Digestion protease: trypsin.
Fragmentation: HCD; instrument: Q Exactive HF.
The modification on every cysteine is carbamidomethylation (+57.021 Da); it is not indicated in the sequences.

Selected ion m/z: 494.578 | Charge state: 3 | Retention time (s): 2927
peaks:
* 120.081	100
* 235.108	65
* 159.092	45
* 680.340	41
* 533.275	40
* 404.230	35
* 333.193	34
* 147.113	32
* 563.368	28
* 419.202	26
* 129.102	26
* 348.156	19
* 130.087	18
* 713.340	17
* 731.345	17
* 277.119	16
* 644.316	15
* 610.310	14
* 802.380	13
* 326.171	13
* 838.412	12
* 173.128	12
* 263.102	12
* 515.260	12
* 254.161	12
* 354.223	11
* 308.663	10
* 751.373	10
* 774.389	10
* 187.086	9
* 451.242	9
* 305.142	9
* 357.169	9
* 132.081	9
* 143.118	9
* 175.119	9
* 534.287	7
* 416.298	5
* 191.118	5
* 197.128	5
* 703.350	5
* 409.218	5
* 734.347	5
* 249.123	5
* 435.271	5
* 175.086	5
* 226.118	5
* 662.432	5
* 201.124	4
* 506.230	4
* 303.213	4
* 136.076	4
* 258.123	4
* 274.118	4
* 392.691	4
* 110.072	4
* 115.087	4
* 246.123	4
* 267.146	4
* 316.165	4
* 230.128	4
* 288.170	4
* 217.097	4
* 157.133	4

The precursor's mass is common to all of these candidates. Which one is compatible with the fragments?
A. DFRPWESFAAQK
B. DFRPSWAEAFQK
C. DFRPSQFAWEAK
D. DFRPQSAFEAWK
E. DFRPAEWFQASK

Select D (DFRPQSAFEAWK).

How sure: 99%
Peaks accounted for: 120.081: immonium F | 235.108: a2 | 159.092: immonium W | 680.340: y5 | 533.275: y4 | 404.230: y3 | 333.193: y2 | 147.113: y1 | 419.202: b3 | 129.102: y1-H2O | 348.156: AFE internal | 130.087: y1-NH3 | 713.340: b6-H2O | 731.345: b6 | 277.119: FE internal | 644.316: b5 | 610.310: y10++ | 802.380: b7 | 838.412: y7 | 263.102: b2 | 515.260: y4-H2O | 254.161: RP internal | 751.373: y6 | 774.389: a7 | 357.169: b6-H2O++ | 703.350: a6 | 734.347: y6-NH3 | 249.123: FE-CO internal | 226.118: PQ internal | 258.123: AW internal | 392.691: b7-H2O++ | 316.165: y2-NH3 | 230.128: AW-CO internal